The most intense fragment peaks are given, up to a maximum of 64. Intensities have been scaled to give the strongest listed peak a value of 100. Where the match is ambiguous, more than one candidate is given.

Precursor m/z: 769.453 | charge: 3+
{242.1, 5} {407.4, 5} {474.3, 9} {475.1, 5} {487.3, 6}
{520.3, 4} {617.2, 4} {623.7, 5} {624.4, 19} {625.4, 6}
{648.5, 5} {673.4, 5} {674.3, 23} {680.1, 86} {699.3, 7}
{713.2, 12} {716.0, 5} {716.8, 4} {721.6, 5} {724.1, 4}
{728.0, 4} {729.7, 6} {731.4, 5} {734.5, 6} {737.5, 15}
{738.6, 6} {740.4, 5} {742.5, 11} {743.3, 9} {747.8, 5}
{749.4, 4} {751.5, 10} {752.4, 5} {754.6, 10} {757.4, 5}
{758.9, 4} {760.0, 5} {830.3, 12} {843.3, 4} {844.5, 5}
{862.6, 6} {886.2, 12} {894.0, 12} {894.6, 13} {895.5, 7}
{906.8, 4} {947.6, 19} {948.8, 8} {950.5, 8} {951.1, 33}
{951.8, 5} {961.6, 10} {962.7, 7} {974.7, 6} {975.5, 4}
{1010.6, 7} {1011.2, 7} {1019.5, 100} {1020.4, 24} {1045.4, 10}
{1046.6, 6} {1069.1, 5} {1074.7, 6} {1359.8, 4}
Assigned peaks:
mz,ion
487.3,y4
624.4,y5 +H
737.5,y6 +L
947.6,y8 +PL
474.3,y8^2
617.2,y11^2 +NGN
673.4,y12^2 +L
830.3,y15^2 +TLV
894.0,y16^2 +Q
1019.5,y18^2 +HL
680.1,y18^3
713.2,y19^3 +V
407.4,b3 +(+57.02)-LVH
648.5,b5 +LQ
749.4,b6 +T
862.6,b7 +L
961.6,b8 +V
1074.7,b9 +L
1359.8,b12 +NGN
731.4,b6-H2O
844.5,b7-H2O
625.4,y5 iso1
738.6,y6 iso1
948.8,y8 iso1
962.7,b8 iso1
Peptide candidates: {"(+57.02)-LVHLQTLVLNGNPLLHAQLR": "medium", "LVH(+57.02)LQTLVLNGNPLLHAQLR": "very low"}
Measured neutral mass: 2305.337 Da

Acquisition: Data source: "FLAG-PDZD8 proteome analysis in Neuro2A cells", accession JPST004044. Sample: Mus musculus. Sample details: strain: Neuro2A; material: cells; extract: FLAG immunoprecipitate. Digestion was done with trypsin. Spectra were acquired on LTQ Orbitrap. Fragments were measured at unit resolution, so match them within 0.5 m/z.